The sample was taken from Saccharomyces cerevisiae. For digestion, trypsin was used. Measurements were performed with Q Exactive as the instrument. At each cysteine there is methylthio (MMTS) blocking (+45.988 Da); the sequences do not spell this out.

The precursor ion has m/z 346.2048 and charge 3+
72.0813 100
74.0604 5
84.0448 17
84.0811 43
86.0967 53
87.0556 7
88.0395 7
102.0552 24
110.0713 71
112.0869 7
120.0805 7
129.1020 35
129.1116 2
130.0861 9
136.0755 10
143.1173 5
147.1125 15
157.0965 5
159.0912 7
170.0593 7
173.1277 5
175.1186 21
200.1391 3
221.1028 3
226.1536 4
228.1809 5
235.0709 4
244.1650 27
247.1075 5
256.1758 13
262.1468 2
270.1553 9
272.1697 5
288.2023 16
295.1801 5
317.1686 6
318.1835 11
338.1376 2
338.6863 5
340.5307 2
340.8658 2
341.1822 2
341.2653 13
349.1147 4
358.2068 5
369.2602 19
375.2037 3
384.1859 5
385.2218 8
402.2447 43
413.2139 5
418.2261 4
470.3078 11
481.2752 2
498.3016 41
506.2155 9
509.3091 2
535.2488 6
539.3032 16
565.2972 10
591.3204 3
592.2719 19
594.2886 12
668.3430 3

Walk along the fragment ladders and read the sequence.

The 3+ precursor at m/z 346.2048 corresponds to a neutral mass of 1035.593 Da.

Starting from water plus a proton (19.018), the y series reads from the C-terminus:
y1 175.1186: +156.1008 = R
y2 288.2023: +113.0837 = L/I
y3 402.2447: +114.0424 = N
y4 539.3032: +137.0585 = H
y5 668.3430: +129.0398 = E
Going from the last y ion to the whole peptide (MH+): 368.26 = an unresolved gap

The b-ion series, read from the N-terminus, with a start of 1.007 (one proton):
b2 256.1758: +255.1685 = maybe R + V; order not shown
b3 369.2602: +113.0844 = L/I
b4 498.3016: +129.0414 = E

Result: [gap 255.1685]LEHNLR, incomplete where a mass is shown. I and L are not distinguished.

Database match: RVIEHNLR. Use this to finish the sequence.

RV weighs 255.170, for the gap of 255.1685.
Total: 1035.594 Da calculated, 1035.593 Da from the precursor.

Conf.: 0.99
Fragment annotation: 72.0813 (Imm-V) | 84.0448 (Imm-E-H2O) | 86.0967 (Imm-L/I) | 87.0556 (Imm-N) | 102.0552 (Imm-E) | 110.0713 (Imm-H) | 112.0869 (Imm-R-NH3) | 120.0805 (b2-NH3++) | 129.1116 (a1) | 175.1186 (y1) | 228.1809 (a2) | 256.1758 (b2) | 270.1553 (y4++) | 288.2023 (y2) | 318.1835 (b5++) | 340.5307 (parent-NH3+++) | 340.8658 (parent-NH3+++ 13C) | 341.2653 (a3) | 369.2602 (b3) | 375.2037 (b6++) | 385.2218 (y3-NH3) | 402.2447 (y3) | 470.3078 (a4) | 481.2752 (b4-NH3) | 498.3016 (b4) | 539.3032 (y4) | 668.3430 (y5)